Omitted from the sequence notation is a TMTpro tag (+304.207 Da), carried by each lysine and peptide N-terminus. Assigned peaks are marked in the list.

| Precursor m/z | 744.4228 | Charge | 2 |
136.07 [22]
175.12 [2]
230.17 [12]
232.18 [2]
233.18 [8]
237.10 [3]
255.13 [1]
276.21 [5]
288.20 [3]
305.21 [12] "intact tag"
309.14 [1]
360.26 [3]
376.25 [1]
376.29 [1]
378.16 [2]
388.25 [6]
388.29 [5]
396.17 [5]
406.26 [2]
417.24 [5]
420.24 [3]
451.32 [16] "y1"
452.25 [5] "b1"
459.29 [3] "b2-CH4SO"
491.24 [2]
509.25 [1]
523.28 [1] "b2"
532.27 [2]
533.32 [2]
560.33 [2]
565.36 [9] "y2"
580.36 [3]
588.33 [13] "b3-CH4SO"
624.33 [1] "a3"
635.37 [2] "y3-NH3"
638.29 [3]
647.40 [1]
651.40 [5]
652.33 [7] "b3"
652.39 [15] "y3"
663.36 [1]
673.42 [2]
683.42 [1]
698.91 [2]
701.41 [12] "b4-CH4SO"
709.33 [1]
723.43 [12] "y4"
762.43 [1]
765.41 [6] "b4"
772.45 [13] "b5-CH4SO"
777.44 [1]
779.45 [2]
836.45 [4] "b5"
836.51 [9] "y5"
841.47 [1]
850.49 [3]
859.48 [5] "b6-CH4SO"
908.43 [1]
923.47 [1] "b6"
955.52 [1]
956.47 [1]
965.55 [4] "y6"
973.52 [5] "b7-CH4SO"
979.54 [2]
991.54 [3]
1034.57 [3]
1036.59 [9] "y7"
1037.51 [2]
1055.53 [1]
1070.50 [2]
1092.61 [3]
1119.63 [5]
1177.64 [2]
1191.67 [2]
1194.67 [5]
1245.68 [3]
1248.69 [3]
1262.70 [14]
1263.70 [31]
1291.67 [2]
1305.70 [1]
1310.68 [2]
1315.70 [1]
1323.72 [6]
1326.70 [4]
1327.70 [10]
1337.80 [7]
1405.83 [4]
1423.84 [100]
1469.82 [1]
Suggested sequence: M(ox)AELASNK
Match probability: 99%
Competing matches: none close
Molecular formula: C51[13C]14H112N12[15N]4O20S | Calculated mass: 1486.8311 Da | Intensity explained: 32% | Cleavages seen: 7 of 7 | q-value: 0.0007 | Protein: Spectrin beta chain, non-erythrocytic 1 (Sptbn1, Q62261) | Position in protein: 1320-1327 | Organism: Mus musculus | Observed mass: 1486.831 Da | Peptide ends: one end was not made by the enzyme

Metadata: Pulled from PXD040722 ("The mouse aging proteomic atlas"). The biological source of the sample is Mus musculus. Experimental condition: strain: C57BL/6J; genotype: wild type; mixed in run: ages 6, 15, 24 and 30 months. The protein sample was treated with trypsin for digestion. The peptides were measured on Orbitrap Fusion Lumos.